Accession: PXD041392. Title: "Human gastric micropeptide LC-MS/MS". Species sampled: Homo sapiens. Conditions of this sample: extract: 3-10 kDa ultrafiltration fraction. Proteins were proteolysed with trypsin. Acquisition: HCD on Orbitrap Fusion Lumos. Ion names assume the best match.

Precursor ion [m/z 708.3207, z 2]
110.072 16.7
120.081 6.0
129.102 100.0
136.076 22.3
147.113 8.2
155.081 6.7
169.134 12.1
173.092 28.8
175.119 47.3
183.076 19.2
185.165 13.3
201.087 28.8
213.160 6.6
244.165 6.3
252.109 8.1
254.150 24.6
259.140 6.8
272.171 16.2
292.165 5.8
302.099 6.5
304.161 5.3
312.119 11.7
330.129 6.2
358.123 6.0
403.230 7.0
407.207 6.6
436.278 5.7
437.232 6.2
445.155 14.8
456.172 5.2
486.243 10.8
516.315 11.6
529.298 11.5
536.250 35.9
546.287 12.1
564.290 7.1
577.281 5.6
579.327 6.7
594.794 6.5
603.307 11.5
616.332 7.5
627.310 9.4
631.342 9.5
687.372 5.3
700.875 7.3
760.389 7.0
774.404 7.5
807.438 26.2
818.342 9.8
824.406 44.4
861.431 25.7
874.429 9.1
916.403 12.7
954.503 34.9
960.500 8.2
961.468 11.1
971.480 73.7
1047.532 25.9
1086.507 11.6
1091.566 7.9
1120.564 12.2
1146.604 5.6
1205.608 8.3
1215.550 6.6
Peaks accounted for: 175.119 is y(1) | 304.161 is y(2) | 403.230 is y(3) | 516.315 is y(4) | 631.342 is y(5) | 760.389 is y(6) | 874.429 is y(7) | 971.480 is y(8) | 486.243 is y(8)²⁺ | 1086.507 is y(9) | 1215.550 is y(10) | 201.087 is b(2) | 330.129 is b(3) | 445.155 is b(4) | 183.076 is b(2)-H2O | 312.119 is b(3)-H2O | 173.092 is a(2) | 456.172 is int. EDPN
Likeliest peptide: [Delta:H(2)C(2)]-SSEDPNEDIVER - good, 85%
Mods: an acetaldehyde adduct on the N-terminus; Calculated mass: 1414.6212 Da; Intensity explained: 32%; Observed mass: 1414.627 Da; Order taken from the database: S1-S2